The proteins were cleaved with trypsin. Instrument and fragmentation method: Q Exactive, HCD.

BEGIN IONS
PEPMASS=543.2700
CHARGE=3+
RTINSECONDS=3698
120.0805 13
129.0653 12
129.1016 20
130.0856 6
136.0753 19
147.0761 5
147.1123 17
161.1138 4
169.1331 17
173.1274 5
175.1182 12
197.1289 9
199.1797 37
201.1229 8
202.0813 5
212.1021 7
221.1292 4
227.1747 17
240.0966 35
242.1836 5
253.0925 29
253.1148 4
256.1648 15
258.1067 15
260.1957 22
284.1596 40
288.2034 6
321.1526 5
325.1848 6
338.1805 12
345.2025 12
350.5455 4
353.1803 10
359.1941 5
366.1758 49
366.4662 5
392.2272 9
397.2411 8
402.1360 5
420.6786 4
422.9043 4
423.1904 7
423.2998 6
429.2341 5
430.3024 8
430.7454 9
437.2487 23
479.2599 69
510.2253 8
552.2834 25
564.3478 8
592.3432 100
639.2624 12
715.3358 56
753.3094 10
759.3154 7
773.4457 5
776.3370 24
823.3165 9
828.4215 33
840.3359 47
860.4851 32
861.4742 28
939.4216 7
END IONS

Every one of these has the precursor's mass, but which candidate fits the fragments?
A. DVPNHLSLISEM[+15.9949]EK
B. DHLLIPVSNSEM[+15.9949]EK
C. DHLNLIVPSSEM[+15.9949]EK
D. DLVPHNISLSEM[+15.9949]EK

Selected: B, DHLLIPVSNSEM[+15.9949]EK. How many b and y ions does each candidate match? 4 for A, 12 for B, 6 for C and 4 for D.

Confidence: very strong, 99%
Matched peaks: 592.3432 b5, 479.2599 b4, 366.1758 b3, 840.3359 y7, 284.1596 internal PVS, 253.0925 b2, 776.3370 y7-CH4SO, 129.1016 y1-H2O, 147.1123 y1, 338.1805 a3, 345.2025 b6++, 639.2624 y5, 753.3094 y6, 823.3165 y7-NH3, 564.3478 a5, 397.2411 internal IPVS, 510.2253 y9-NH3++, 212.1021 y3++, 423.1904 y3, 130.0856 y1-NH3, 359.1941 y3-CH4SO, 420.6786 y7++